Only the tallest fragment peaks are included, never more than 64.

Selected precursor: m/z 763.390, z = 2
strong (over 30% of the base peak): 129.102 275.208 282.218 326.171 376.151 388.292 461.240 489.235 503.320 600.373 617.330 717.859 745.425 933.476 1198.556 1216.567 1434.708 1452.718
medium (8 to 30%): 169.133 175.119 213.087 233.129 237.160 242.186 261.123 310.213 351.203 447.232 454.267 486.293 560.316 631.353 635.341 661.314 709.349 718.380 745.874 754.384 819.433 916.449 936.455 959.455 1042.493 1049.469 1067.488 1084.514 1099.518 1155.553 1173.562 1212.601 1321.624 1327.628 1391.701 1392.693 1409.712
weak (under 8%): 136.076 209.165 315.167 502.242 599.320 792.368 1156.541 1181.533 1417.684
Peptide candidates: not identified

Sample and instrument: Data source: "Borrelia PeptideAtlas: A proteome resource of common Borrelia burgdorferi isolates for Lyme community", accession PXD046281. Taxonomy: Borreliella burgdorferi. Conditions of this sample: run type: fraction series; strain: B31-5A4; extract: total proteome, high pH reversed-phase fractionation; fraction: fraction 5.